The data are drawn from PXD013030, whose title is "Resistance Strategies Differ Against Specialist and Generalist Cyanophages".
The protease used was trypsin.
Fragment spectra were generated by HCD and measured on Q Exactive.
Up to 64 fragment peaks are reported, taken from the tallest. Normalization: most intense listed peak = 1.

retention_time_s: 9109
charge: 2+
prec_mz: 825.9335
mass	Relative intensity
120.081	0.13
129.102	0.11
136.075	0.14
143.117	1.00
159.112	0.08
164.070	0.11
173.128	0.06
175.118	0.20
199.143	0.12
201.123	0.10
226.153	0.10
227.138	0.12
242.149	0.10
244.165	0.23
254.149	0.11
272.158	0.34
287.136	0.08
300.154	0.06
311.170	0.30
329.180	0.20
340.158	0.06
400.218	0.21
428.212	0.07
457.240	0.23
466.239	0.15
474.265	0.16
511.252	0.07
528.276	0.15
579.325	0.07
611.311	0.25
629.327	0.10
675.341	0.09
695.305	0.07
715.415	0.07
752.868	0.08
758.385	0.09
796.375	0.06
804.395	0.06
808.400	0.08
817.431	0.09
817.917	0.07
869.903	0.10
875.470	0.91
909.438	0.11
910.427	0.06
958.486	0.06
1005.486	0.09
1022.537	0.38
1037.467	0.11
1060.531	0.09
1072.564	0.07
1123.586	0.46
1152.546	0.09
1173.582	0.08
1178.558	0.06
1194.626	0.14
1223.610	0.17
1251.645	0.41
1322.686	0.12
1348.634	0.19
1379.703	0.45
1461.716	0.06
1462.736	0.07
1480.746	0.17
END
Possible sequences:
1) [Carbamidomethyl]-ITGAGATFPAQIYQR (80%)
Matched peaks: a1 (143.12); y7 (875.47); y9 (1123.59); y13 (1379.70); y11 (1251.65); y8 (1022.54); b2 (272.16); b3-H2O (311.17); b7-H2O (611.31); a2 (244.17); b5 (457.24); b4 (400.22); b3 (329.18); y1 (175.12); y14 (1480.75); b6 (528.28); y3 (466.24); y10 (1194.63); immonium Y (136.08); immonium F (120.08); y12 (1322.69); b2-H2O (254.15); b7 (629.33); int. QI (242.15); b8-H2O (758.39); int. TGAG (287.14); y14-H2O (1462.74); y4 (579.33)